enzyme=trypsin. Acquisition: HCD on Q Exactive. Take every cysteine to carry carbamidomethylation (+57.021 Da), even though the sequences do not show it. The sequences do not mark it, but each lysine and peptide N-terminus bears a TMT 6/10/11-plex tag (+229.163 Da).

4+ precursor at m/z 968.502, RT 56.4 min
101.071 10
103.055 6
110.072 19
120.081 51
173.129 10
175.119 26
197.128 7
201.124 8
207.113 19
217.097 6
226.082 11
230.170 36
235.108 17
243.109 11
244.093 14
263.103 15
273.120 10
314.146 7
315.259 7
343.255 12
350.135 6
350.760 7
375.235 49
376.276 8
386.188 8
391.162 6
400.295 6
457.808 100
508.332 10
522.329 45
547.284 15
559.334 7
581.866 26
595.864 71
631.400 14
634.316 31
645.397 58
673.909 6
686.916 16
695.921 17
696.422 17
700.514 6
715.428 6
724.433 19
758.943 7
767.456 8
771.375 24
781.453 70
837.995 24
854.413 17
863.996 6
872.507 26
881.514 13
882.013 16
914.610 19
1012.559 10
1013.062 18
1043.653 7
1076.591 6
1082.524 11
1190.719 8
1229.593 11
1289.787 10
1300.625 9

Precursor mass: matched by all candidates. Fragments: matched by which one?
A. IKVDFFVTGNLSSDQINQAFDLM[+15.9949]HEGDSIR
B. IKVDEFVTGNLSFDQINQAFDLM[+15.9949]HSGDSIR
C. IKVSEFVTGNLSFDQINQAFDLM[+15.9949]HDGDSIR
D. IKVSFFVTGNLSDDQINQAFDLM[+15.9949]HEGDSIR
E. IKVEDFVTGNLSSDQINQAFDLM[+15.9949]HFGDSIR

B.

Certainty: 99%
Interpreted peaks: 175.119 -> y1, 375.235 -> y3, 547.284 -> y5, 634.316 -> y6, 771.375 -> y7, 386.188 -> y7(2+), 343.255 -> b1, 700.514 -> b2, 350.760 -> b2(2+), 400.295 -> b3(2+), 914.610 -> b4, 457.808 -> b4(2+), 1043.653 -> b5, 522.329 -> b5(2+), 1190.719 -> b6, 595.864 -> b6(2+), 1289.787 -> b7, 645.397 -> b7(2+), 695.921 -> b8(2+), 724.433 -> b9(2+), 781.453 -> b10(2+), 837.995 -> b11(2+), 881.514 -> b12(2+), 1012.559 -> b14(2+), 1076.591 -> b15(2+), 854.413 -> y8-64, 1082.524 -> y10-64, 1229.593 -> y11-64, 1300.625 -> y12-64, 686.916 -> b8-18(2+), 715.428 -> b9-18(2+), 872.507 -> b12-18(2+), 315.259 -> a1, 173.129 -> internal-VT-28, 201.124 -> internal-VT, 207.113 -> internal-SF-28, 217.097 -> internal-SF-18, 235.108 -> internal-SF, 243.109 -> internal-NQ, 244.093 -> internal-DQ, 263.103 -> internal-FD, 273.120 -> internal-TGN, 314.146 -> internal-NQA, 350.135 -> internal-SFD, 391.162 -> internal-FDQ, 101.071 -> imm Q, 110.072 -> imm H, 120.081 -> imm F, 230.170 -> whole tag, 696.422 -> b8(2+) M+1, 882.013 -> b12(2+) M+1, 1013.062 -> b14(2+) M+1